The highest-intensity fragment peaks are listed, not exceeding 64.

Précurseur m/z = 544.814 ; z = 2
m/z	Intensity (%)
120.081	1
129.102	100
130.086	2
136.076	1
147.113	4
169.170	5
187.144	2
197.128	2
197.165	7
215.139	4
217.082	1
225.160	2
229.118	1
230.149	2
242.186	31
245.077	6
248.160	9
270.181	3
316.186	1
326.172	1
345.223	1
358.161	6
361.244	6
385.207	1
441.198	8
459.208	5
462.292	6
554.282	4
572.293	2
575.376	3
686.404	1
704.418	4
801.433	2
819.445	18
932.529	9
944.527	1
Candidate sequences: {"[+57.0215]-VLDELTLTK": "85%"}
Elemental formula: C48H85N11O17 | Explained intensity: 88% | Measured neutral mass: 1087.613 Da
Interpreted peaks: {"a1+": 129.102, "y1-NH3+": 130.086, "y1+": 147.113, "int. LT-CO": 187.144, "int. LT-H2O": 197.128, "int. LT": 215.139, "int. DE-CO": 217.082, "int. LD": 229.118, "y2-H2O+": 230.149, "a2+": 242.186, "int. DE": 245.077, "y2+": 248.160, "b2+": 270.181, "int. TLT": 316.186, "int. LDE": 358.161, "y3+": 361.244, "b3+": 385.207, "int. DELT": 459.208, "y4+": 462.292, "y5+": 575.376, "y6-H2O+": 686.404, "y6+": 704.418, "y7-H2O+": 801.433, "y7+": 819.445, "y8+": 932.529}

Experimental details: Peptides were generated by digestion with trypsin. Peptides were fragmented with HCD and the spectra were recorded on Q Exactive HF.